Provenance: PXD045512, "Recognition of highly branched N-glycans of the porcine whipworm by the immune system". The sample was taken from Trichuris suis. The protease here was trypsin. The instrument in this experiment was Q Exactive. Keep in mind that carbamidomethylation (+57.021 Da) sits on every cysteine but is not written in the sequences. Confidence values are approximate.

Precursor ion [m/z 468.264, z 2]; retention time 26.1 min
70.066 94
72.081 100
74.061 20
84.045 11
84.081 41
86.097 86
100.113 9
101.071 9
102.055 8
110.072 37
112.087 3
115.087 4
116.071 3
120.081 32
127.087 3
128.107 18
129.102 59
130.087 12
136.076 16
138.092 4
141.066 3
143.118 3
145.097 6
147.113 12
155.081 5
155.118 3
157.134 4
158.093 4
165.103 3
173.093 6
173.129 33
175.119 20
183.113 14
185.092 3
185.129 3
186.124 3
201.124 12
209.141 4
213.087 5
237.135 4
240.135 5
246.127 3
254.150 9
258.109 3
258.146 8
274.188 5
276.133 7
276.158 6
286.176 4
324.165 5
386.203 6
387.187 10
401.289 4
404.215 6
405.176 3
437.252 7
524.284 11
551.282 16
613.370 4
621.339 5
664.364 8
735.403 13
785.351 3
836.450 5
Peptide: VTALFQEK (0.99)
Calculated monoisotopic mass: 934.5124 Da; Intensity explained: 66%; Order not fixed by the main ion series: none
Peaks accounted for: y1 +K (147.113); y2 +E (276.158); y3 +Q (404.215); y4 +F (551.282); y5 +L (664.364); y6 +A (735.403); y7 +T (836.450); b2 +VT (201.124); y1-18 (129.102); y1-17 (130.087); y2-18 (258.146); y3-18 (386.203); y3-17 (387.187); b2-18 (183.113); b3-18 (254.150); a2 (173.129); internal-TA-28 (145.097); internal-TA-18 (155.081); internal-AL-28 (157.134); internal-TA (173.093); internal-AL (185.129); internal-QE (258.109); internal-FQ (276.133); internal-TAL (286.176); internal-FQE (405.176); immonium V (72.081); immonium T (74.061); immonium E-18 (84.045); immonium K-17 (84.081); immonium L/I (86.097); immonium Q (101.071); immonium E (102.055); immonium F (120.081)